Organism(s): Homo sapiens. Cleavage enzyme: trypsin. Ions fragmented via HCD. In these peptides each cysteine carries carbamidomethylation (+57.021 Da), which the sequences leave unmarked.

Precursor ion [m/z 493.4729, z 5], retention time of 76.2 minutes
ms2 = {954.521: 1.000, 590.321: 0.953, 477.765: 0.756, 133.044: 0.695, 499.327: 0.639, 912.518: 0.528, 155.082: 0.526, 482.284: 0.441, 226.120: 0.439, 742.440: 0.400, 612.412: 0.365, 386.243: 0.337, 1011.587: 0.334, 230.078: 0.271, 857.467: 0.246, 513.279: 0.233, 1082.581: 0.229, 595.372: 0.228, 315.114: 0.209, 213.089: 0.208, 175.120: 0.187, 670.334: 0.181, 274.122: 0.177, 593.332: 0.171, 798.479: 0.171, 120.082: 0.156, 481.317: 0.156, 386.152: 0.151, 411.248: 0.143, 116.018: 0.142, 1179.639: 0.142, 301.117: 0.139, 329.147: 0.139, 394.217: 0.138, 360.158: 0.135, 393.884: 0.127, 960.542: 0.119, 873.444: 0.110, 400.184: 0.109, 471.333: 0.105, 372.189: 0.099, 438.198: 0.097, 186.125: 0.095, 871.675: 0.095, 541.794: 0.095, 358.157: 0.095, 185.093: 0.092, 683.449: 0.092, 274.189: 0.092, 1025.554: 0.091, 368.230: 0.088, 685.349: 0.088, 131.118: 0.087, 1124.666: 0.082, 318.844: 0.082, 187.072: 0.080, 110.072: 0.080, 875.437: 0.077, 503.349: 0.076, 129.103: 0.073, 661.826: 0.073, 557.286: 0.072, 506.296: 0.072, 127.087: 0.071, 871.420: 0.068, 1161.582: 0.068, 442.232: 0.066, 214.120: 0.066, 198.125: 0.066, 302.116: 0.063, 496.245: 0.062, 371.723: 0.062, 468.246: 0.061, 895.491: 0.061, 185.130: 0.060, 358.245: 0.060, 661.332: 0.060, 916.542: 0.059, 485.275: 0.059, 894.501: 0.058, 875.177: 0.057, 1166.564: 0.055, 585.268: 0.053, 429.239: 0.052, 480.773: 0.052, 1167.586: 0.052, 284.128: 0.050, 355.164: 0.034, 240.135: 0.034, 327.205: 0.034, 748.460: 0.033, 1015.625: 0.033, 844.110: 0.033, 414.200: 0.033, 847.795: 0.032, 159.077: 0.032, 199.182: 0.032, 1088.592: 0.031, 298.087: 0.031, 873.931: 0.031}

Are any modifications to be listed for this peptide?
None to report.

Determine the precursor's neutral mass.
2462.328 Da, where the mass equals 5 times (m/z − 1.00728).

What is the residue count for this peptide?
Length: 23 residues.

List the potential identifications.
  KGTVLLADNVICPGAPDFLAHVR - 0.99

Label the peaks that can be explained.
[(110.072, "imm(H)"), (120.082, "imm(F)"), (127.087, "int. PG-CO"), (133.044, "imm(C(cam))"), (155.082, "int. PG"), (159.077, "int. GT"), (175.120, "y1"), (185.093, "int. PD-CO"), (185.130, "int. LA"), (186.125, "b2"), (187.072, "int. AD"), (213.089, "int. PD"), (214.120, "int. NV"), (226.120, "int. PGA"), (230.078, "int. DN"), (274.122, "int. IC"), (274.189, "y2"), (284.128, "int. APD"), (301.117, "int. ADN"), (315.114, "int. CPG"), (318.844, "y8+++"), (327.205, "int. NVI"), (329.147, "int. DNV"), (358.245, "a4"), (360.158, "int. PDF"), (368.230, "b4-H2O"), (371.723, "y6++"), (386.152, "int. CPGA"), (386.243, "b4"), (393.884, "y11+++"), (394.217, "y3-NH3"), (400.184, "int. ADNV"), (411.248, "y3"), (414.200, "int. LADN"), (429.239, "y7++"), (438.198, "int. PGAPD"), (442.232, "int. DNVI"), (471.333, "a5"), (477.765, "y8++"), (481.317, "b5-H2O"), (482.284, "y4"), (499.327, "b5"), (506.296, "b10++"), (513.279, "y9++"), (541.794, "y10++"), (585.268, "int. PGAPDF"), (590.321, "y11++"), (595.372, "y5"), (612.412, "b6"), (661.332, "y12-H2O++"), (661.826, "y12-NH3++"), (670.334, "y12++"), (683.449, "b7"), (742.440, "y6"), (798.479, "b8"), (857.467, "y7"), (894.501, "b9-H2O"), (895.491, "b9-NH3"), (912.518, "b9"), (954.521, "y8"), (1011.587, "b10"), (1025.554, "y9"), (1082.581, "y10"), (1124.666, "b11"), (1179.639, "y11")]

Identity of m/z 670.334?
m/z 670.334 is labelled y12++, which refers to the last 12 residues (CPGAPDFLAHVR), charge 2+.

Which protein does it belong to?
Catechol O-methyltransferase (COMT, P21964), residues 212 to 234.

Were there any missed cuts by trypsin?
1 altogether: after K1.

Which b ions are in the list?
b2, b4, b5, b6, b7, b8, b9, b10 and b11.